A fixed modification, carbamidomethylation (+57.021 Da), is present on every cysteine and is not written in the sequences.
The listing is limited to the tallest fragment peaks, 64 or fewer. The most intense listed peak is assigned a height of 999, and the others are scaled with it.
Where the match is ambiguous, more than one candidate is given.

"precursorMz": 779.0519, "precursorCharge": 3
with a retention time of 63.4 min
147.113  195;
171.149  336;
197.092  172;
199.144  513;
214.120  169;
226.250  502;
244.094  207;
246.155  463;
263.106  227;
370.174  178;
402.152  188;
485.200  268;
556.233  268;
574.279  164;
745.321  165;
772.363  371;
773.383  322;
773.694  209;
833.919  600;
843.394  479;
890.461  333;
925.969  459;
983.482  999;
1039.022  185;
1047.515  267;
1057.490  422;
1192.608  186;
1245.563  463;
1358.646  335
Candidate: [Formyl]-NVQDAIADAEQRGEHALKDAR (low)
Precursor neutral mass: 2334.134 Da
Peak identities: y2 (246.16), y15++ (833.92), y16++ (890.46), y17++ (925.97), y18++ (983.48), y19++ (1047.52), b3 (370.17), b4 (485.20), b5 (556.23), y19-NH3++ (1039.02), a2 (214.12), precursor-NH3+++ (773.38)

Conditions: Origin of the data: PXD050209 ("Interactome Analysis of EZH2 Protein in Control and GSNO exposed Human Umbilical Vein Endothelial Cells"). Sample species: Homo sapiens. Sample conditions: strain: HUVEC; material: endothelial cell lysate; extract: EZH2 immunoprecipitate. The digesting enzyme was trypsin. The instrument was Orbitrap Exploris 240, and the fragmentation method was HCD.